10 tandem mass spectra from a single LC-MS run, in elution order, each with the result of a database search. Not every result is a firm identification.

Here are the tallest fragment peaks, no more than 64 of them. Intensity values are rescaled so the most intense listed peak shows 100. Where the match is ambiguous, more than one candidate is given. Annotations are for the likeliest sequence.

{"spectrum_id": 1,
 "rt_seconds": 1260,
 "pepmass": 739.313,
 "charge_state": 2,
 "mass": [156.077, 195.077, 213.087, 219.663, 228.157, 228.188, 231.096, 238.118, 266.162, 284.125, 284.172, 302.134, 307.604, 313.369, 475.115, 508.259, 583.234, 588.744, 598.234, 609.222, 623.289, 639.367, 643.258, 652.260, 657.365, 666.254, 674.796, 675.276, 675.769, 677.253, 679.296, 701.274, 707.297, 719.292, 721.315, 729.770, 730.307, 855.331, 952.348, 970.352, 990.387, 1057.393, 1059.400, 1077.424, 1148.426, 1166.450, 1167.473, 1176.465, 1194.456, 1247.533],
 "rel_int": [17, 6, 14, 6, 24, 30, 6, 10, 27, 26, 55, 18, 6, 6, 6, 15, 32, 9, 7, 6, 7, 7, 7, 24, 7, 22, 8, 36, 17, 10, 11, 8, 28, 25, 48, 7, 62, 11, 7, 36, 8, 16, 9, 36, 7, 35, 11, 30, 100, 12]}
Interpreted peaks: y2 +HK 284.17, y4 +SH 508.26, y5 +D 623.29, y8 +TE(+21.98)D 990.39, y9 +S 1077.42, y10++ +V 588.74, y11 +A 1247.53, y12++ +T 674.80, b2 +ET 231.10, b3 +A 302.13, b8 855.33, b9 +D 970.35, b10 +S 1057.39, b11 +H 1194.46, b12++ +H 666.25, y2-H2O 266.16, y9-H2O 1059.40, b2-H2O 213.09, b3-H2O 284.13, b9-H2O 952.35, b11-H2O 1176.47, a11 1166.45, parent-H2O++ 730.31
Candidates:
  ETAVSTEDDSHHK plus a sodium ion in place of a proton (+21.982 Da), site not determined (confidence 0.90)

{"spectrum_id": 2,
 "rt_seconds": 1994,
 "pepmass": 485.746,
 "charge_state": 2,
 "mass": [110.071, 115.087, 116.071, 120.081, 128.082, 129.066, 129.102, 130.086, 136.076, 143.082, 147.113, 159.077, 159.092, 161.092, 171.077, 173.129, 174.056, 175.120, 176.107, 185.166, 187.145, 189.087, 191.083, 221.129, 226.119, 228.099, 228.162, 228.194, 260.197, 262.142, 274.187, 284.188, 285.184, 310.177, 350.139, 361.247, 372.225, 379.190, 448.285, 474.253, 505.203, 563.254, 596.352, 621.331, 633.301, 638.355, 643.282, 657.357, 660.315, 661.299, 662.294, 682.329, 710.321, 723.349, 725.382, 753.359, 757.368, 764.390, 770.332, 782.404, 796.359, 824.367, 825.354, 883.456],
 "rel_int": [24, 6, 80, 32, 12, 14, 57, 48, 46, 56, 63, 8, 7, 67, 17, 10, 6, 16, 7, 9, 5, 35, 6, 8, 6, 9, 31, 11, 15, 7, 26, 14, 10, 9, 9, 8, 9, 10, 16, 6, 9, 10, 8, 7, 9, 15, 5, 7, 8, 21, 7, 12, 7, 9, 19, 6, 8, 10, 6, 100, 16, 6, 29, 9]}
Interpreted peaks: y1 +K 147.11, y2 +L 260.20, y3 +T 361.25, y5 +W(+3.99)S 638.36, y6 +S 725.38, y7 +G 782.40, y8 +T 883.46, b2 +ST 189.09, b8 824.37, y1-H2O 129.10, y1-NH3 130.09, y5-NH3 621.33, y7-H2O 764.39, b2-H2O 171.08, b3-H2O 228.10, b5-H2O 505.20, a2 161.09, imm W 159.09
Candidates:
  STGSW(+3.99)STLK (confidence 0.90)
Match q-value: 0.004; Residues whose order the peaks leave open: W5-S6

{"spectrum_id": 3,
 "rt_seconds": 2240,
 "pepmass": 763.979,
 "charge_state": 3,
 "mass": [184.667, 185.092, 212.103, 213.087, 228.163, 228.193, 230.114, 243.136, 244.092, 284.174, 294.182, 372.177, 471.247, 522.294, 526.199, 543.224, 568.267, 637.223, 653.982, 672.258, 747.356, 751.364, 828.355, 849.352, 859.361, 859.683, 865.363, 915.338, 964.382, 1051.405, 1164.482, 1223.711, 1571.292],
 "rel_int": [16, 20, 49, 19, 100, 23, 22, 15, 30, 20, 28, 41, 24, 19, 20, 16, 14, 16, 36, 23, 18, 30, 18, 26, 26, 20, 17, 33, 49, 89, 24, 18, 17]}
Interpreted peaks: y7 849.35, y8 +N(+0.98) 964.38, y9 +S 1051.41, y9++ 526.20, y10 +I 1164.48, b2 +DQ 244.09, b5 +GNQ 543.22, b6 +E 672.26, b8 +QD 915.34, y15-H2O++ 865.36
Candidates:
  DQGNQEQDPNISN(+0.98)GEEEEEK (confidence 0.90)
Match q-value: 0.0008; Residues whose order the peaks leave open: D1-Q2, G3-Q5, Q7-D8, P9-N10, G14-K20

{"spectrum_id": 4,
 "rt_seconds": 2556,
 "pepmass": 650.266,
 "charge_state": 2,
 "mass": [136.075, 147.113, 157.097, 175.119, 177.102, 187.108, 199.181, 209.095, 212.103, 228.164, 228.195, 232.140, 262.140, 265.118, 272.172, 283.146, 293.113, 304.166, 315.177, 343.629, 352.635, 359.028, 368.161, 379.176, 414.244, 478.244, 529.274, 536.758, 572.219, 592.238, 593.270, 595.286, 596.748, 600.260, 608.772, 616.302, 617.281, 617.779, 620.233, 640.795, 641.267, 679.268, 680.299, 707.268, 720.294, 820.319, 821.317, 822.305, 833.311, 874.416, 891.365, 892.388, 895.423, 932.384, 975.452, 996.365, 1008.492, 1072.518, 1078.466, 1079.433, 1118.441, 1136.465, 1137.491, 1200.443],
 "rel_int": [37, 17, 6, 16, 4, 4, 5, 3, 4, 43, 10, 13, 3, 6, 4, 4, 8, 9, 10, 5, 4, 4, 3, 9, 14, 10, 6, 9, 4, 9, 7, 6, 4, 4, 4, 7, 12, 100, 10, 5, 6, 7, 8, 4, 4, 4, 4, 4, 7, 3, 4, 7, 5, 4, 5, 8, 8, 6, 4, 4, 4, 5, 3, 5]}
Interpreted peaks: y1 +R 175.12, y2 +G 232.14, y3 +M(+15.99) 379.18, y4 +V 478.24, y5 +D 593.27, y6 +S 680.30, y7 +E(+23.96) 833.31, y8 +Y 996.37, y9++ +F 572.22, y10 +G 1200.44, b2 +VG 157.10, b3 +F 304.17, b5 +YE(+23.96) 620.23, b6 +S 707.27, y3-CH4SO 315.18, y4-CH4SO 414.24, y5-CH4SO 529.27, y6-CH4SO 616.30, y9-CH4SO 1079.43, y10-CH4SO 1136.47, a5 592.24, a6 679.27, parent-H2O++ 641.27, internal-GFY 368.16, imm Y 136.08
Candidates:
  VGFYESDVM(+15.99)GR plus an aluminium ion in place of three protons (+23.958 Da), site not determined (confidence 0.90)

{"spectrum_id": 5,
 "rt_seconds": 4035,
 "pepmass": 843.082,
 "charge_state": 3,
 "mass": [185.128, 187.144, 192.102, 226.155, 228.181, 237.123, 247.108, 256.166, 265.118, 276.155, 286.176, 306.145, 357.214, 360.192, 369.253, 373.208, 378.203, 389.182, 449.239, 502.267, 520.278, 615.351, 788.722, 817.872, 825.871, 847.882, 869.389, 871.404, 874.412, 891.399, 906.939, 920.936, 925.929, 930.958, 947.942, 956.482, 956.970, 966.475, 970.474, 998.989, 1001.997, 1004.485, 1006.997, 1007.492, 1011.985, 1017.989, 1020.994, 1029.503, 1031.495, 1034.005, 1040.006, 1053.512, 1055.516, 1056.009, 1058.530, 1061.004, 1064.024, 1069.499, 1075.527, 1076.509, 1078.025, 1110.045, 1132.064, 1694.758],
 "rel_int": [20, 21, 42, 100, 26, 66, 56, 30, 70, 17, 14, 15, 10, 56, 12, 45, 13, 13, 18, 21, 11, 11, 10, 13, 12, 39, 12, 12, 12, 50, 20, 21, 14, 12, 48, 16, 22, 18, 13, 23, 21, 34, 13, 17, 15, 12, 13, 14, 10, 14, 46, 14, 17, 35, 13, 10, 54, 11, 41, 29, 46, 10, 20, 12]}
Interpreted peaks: no assignments
Candidates: no reliable match

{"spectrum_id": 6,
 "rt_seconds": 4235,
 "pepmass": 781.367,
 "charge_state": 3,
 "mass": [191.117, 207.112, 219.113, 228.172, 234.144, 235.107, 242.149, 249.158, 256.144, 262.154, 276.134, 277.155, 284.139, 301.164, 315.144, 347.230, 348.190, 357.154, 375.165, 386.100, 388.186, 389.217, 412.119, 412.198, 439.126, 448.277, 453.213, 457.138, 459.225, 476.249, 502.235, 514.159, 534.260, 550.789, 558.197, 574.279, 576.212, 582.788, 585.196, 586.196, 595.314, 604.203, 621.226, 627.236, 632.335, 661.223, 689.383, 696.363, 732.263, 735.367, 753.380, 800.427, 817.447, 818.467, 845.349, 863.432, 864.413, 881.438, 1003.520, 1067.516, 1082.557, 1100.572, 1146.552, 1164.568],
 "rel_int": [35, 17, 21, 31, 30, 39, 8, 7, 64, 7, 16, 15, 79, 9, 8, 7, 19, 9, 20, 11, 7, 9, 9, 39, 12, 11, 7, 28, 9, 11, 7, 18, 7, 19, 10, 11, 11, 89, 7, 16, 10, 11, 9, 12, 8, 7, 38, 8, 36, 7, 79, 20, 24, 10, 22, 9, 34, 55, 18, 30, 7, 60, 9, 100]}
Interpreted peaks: y2 +SK 234.14, y3 +L 347.23, y4 +T 448.28, y5 +M(+15.99) 595.31, y6 +T 696.36, y7 +G 753.38, y8 +Q 881.44, y9 +W 1067.52, y9++ 534.26, y10 +P 1164.57, y10++ 582.79, b2 +AF 219.11, b4 +C(+47.98)S 457.14, b5 +F 604.20, b6 +Q 732.26, b7 +I 845.35, y7-CH4SO 689.38, y7-H2O 735.37, y8-H2O 863.43, y8-NH3 864.41, y9-CH4SO 1003.52, y10-CH4SO 1100.57, y10-H2O 1146.55, y10-CH4SO++ 550.79, y10-NH3++ 574.28, b4-H2O 439.13, b5-H2O 586.20, a2 191.12, a5 576.21, internal-SF-CO 207.11, internal-SF 235.11, internal-QI 242.15, internal-IY-CO 249.16, internal-PW-CO 256.14, internal-FQ 276.13, internal-IY 277.16, internal-PW 284.14, internal-WQ 315.14, internal-IYA 348.19, internal-FC(+47.98)S 386.10, internal-FQI 389.22, internal-PWQ 412.20, internal-SFQI 476.25, internal-C(+47.98)SFQ 514.16
Candidates:
  AFC(+47.98)SFQIYAVPWQGTM(+15.99)TLSK (confidence 0.90)
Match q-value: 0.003; Residues whose order the peaks leave open: A1-F2, C3-S4, Y8-V10, S19-K20

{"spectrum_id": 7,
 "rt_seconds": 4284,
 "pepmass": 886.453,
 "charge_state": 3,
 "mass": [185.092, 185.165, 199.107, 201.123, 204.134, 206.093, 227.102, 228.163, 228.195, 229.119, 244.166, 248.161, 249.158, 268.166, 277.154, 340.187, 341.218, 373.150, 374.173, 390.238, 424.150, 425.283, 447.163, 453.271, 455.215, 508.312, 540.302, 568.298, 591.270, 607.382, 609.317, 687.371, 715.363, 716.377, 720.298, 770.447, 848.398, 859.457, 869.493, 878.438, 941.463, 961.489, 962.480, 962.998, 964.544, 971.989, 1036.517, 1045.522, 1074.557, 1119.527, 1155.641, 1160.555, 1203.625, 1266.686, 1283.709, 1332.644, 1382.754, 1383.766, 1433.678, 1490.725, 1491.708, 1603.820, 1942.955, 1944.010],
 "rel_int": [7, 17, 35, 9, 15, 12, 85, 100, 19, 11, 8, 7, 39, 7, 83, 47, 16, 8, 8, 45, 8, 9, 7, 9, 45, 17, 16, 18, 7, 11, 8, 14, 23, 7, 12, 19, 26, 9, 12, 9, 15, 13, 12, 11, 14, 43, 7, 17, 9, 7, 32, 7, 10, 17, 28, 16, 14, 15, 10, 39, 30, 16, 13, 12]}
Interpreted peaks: y2 +GK 204.13, y5 +EEE 591.27, y6 +E 720.30, y7 +K 848.40, y8 +I 961.49, y9 +I 1074.56, y10 +E 1203.63, y11 +E 1332.64, y12 +T 1433.68, y13 +G 1490.73, y14 +I 1603.82, y17 +PEL 1942.96, y17++ 971.99, y18++ +F 1045.52, b2 +PE 227.10, b3 +L 340.19, b4 +D 455.22, b5 +L 568.30, b6 +F 715.36, b8 +PE 941.46, y17-H2O++ 963.00, b9-H2O 1036.52, a2 199.11, a5 540.30, a6 687.37, internal-LD-CO 201.12, internal-LD 229.12, internal-FPE 374.17, internal-PELI 453.27
Candidates:
  PELDLFPELIGTEEIIKEEEEGK (confidence 0.99)
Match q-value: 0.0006; Specificity: one end was not made by the enzyme; Residues whose order the peaks leave open: P1-E2, P7-E8, G22-K23

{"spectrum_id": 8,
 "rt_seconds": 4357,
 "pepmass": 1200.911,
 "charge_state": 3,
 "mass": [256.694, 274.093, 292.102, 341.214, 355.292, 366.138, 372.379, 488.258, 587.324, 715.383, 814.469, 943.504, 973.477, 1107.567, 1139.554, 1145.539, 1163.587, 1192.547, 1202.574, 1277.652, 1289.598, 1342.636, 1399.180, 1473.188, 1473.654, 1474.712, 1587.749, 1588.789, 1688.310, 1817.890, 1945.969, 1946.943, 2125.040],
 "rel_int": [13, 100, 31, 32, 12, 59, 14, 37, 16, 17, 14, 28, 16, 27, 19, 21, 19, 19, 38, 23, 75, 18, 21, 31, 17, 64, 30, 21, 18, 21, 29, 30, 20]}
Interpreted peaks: y4 488.26, y5 +V 587.32, y6 +Q 715.38, y7 +V 814.47, y8 +E 943.50, y10 +SD 1145.54, y11 +G 1202.57, y12 +S 1289.60, y13 +K(+57.02) 1474.71, y17 1945.97, y17++ 973.48, y24++ 1399.18, b3 +VQL 341.21
Candidates:
  VQLSNDFDEYIM(+15.99)AIEQTIK(+57.02)SGSDEVQVGQQR (confidence 0.40)

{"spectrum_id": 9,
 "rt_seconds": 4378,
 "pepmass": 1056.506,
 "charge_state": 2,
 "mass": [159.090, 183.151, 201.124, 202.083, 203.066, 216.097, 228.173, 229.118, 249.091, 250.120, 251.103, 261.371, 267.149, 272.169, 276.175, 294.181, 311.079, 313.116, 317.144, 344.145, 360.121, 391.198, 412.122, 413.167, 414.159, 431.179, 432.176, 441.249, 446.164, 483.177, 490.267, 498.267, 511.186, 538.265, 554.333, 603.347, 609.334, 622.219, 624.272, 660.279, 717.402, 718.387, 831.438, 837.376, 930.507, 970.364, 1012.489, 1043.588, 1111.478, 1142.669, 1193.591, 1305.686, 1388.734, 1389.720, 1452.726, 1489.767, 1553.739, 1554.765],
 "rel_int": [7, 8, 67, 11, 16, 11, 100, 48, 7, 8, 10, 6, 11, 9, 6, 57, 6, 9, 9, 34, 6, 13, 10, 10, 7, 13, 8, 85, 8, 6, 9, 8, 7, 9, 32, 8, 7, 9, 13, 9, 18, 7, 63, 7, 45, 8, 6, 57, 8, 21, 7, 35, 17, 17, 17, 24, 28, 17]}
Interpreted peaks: y2 +FK 294.18, y3 +F 441.25, y4 +I 554.33, y5 +Y 717.40, y6 +N 831.44, y7 +V 930.51, y8 +L 1043.59, y9 +V 1142.67, y10 +M(+31.99) 1305.69, y11 +M(+15.99) 1452.73, b2 +DL 229.12, b3 +D 344.15, b4 +S 431.18, b6 +QT 660.28, y11-CH4SO 1388.73, y12-CH4SO 1489.77, b4-H2O 413.17, a2 201.12, internal-DS 203.07, internal-SQ 216.10, internal-TM(+15.99) 249.09, internal-SQT 317.14, internal-NYI 391.20, internal-TM(+15.99)M(+31.99) 412.12, internal-LVNY 490.27, internal-TM(+15.99)M(+31.99)V 511.19, internal-NYIF 538.27
Candidates:
  DLDSQTM(+15.99)M(+31.99)VLVNYIFFK (confidence 0.90)
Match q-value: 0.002; Residues whose order the peaks leave open: D1-L2, Q5-T6, F16-K17

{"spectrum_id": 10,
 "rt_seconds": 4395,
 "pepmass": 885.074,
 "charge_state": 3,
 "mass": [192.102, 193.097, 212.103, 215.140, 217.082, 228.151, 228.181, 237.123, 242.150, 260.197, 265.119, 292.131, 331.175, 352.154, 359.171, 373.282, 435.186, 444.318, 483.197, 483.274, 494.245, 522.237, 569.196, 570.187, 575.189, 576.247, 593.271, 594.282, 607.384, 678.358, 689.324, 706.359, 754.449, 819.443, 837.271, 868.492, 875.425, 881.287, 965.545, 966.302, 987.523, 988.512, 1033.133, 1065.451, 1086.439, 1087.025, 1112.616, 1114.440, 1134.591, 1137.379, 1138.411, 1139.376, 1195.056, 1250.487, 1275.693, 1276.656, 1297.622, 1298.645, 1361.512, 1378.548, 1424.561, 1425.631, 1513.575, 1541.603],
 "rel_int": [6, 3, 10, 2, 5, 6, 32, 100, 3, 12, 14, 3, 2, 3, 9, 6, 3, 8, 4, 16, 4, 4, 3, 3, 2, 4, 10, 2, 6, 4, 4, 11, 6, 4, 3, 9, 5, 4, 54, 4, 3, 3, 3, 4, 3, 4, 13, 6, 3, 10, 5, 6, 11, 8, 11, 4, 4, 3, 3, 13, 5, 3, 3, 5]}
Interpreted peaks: y2 +LK 260.20, y3 +L 373.28, y4 +A 444.32, y5 +Y 607.38, y6 +F 754.45, y7 +N 868.49, y8 +P 965.55, y8++ 483.27, y9 +F 1112.62, y10 +Y 1275.69, y17++ 1087.03, y19++ +SE 1195.06, b2 +TY 265.12, b3 +S 352.15, b10 1250.49, b11 +Q 1378.55, b12 +Y 1541.60, b11-NH3 1361.51, a2 237.12, internal-PN 212.10, internal-SE 217.08, internal-LQ 242.15, internal-QY 292.13, internal-FPN 359.17, internal-YFPN 522.24, internal-PNFYA 593.27, internal-PNFYAL 706.36
Candidates:
  TYSEDNFEELQYFPNFYALLK with a sodium ion in place of a proton (+21.982 Da); the site is not settled (confidence 0.90)

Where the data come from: The sample was sourced from Homo sapiens. Round-robin benchmarking of clinical proteomics workflows: six laboratories analysed the same pooled human plasma and cerebrospinal fluid samples with their own best-practice sample preparation and LC-MS setups, in two rounds before and after sharing protocols. Workflows were compared for identifications, data completeness, retention time and quantitative precision, and inter-laboratory reproducibility. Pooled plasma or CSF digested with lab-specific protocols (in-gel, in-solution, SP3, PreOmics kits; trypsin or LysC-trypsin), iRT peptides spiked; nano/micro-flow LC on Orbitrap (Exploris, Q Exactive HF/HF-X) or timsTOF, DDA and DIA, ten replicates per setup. Proteolysis was carried out with trypsin. The fragmentation method was HCD.